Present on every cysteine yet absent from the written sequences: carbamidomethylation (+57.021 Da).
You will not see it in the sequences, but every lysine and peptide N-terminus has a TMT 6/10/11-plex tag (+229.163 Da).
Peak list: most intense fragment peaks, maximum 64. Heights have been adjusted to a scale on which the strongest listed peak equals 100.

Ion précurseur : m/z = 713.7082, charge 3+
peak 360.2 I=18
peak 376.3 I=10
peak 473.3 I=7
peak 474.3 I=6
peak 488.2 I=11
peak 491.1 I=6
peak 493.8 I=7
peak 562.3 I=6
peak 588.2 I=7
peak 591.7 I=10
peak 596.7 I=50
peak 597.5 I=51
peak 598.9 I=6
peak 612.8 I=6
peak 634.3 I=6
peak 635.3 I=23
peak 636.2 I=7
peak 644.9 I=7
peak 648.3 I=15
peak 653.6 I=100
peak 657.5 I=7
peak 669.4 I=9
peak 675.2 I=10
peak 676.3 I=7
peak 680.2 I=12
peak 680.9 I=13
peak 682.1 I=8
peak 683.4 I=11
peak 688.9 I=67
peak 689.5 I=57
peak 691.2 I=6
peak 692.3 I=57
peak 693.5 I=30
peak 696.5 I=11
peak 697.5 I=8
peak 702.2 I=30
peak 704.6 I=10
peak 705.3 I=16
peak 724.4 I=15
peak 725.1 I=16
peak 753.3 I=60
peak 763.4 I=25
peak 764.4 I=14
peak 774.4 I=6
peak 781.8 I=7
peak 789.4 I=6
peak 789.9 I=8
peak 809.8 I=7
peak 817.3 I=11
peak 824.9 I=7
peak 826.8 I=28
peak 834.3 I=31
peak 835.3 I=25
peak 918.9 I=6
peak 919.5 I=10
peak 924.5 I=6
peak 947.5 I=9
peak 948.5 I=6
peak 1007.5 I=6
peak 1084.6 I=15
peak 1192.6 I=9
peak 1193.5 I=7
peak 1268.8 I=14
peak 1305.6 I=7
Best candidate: VEESLGYNAIAAGFQGQR
Est. probability: 99%
Close rivals: n/a
Modified residues: only the fixed ones
Theoretical neutral mass: 2138.0959 Da
Mass error: +3.2 ppm
Share of listed intensity explained: 57%
From protein: L-fucose isomerase (fucI, Q8X6R5)
Taxon: Escherichia coli
Residues the ladder does not order: V1-G6, N8-A9, Q17-R18
Explained peaks:
peak 360.2 I=18 [y3]
peak 376.3 I=10 [unknown]
peak 473.3 I=7 [unknown]
peak 474.3 I=6 [unknown]
peak 488.2 I=11 [y4]
peak 491.1 I=6 [unknown]
peak 493.8 I=7 [unknown]
peak 562.3 I=6 [unknown]
peak 588.2 I=7 [unknown]
peak 591.7 I=10 [unknown]
peak 596.7 I=50 [b9^2+]
peak 597.5 I=51 [unknown]
peak 598.9 I=6 [unknown]
peak 612.8 I=6 [unknown]
peak 634.3 I=6 [unknown]
peak 635.3 I=23 [y5]
peak 636.2 I=7 [y5 isotope]
peak 644.9 I=7 [unknown]
peak 648.3 I=15 [y12^2+]
peak 653.6 I=100 [b10^2+]
peak 657.5 I=7 [unknown]
peak 669.4 I=9 [unknown]
peak 675.2 I=10 [y6-NH3]
peak 676.3 I=7 [unknown]
peak 680.2 I=12 [unknown]
peak 680.9 I=13 [unknown]
peak 682.1 I=8 [unknown]
peak 683.4 I=11 [unknown]
peak 688.9 I=67 [b11^2+]
peak 689.5 I=57 [unknown]
peak 691.2 I=6 [unknown]
peak 692.3 I=57 [y6]
peak 693.5 I=30 [y6 isotope]
peak 696.5 I=11 [unknown]
peak 697.5 I=8 [unknown]
peak 702.2 I=30 [unknown]
peak 704.6 I=10 [unknown]
peak 705.3 I=16 [unknown]
peak 724.4 I=15 [b12^2+]
peak 725.1 I=16 [unknown]
peak 753.3 I=60 [b13^2+]
peak 763.4 I=25 [y7]
peak 764.4 I=14 [y7 isotope]
peak 774.4 I=6 [unknown]
peak 781.8 I=7 [unknown]
peak 789.4 I=6 [unknown]
peak 789.9 I=8 [unknown]
peak 809.8 I=7 [unknown]
peak 817.3 I=11 [y8-NH3 or b14-H2O^2+]
peak 824.9 I=7 [unknown]
peak 826.8 I=28 [b14^2+]
peak 834.3 I=31 [y8]
peak 835.3 I=25 [unknown]
peak 918.9 I=6 [b16^2+]
peak 919.5 I=10 [unknown]
peak 924.5 I=6 [unknown]
peak 947.5 I=9 [y9]
peak 948.5 I=6 [y9 isotope]
peak 1007.5 I=6 [b7]
peak 1084.6 I=15 [unknown]
peak 1192.6 I=9 [b9]
peak 1193.5 I=7 [b9 isotope]
peak 1268.8 I=14 [unknown]
peak 1305.6 I=7 [b10]

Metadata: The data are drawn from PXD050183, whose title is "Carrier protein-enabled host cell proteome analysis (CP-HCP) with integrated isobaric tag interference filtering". Derived from Escherichia coli. Sample conditions: strain: DH5-alpha; material: cell lysate digest; medium: LB broth. Proteins were subjected to digestion with trypsin. How were the spectra acquired? On Orbitrap Fusion, using CID. Fragment m/z values are accurate only to about 0.5.